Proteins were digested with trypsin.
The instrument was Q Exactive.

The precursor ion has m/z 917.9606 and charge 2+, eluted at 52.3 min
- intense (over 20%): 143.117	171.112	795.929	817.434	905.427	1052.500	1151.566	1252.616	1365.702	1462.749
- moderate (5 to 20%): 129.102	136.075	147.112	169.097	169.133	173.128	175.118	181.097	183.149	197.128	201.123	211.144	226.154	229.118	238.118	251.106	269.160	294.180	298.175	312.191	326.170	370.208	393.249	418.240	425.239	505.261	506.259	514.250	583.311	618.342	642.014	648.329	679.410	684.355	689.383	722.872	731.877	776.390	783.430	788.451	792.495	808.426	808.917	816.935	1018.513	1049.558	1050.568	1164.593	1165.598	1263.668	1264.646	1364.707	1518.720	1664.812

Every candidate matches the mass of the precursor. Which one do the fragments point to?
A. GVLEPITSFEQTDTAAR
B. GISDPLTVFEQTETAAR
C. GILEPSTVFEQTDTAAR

Result: B, GISDPLTVFEQTETAAR.

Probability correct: 99%
Interpreted peaks: 1052.500 -> y9, 1252.616 -> y11, 1151.566 -> y10, 1462.749 -> y13, 1365.702 -> y12, 905.427 -> y8, 171.112 -> b2, 143.117 -> a2, 731.877 -> y13++, 326.170 -> int. DPL, 183.149 -> int. PL-CO, 776.390 -> y7, 173.128 -> int. IS-CO, 211.144 -> int. PL, 201.123 -> int. IS, 648.329 -> y6, 312.191 -> int. PLT, 294.180 -> int. PLT-H2O, 722.872 -> y13-H2O++, 175.118 -> y1, 1518.720 -> b14, 583.311 -> b6, 1664.812 -> y15, 684.355 -> b7, 418.240 -> y4, 783.430 -> b8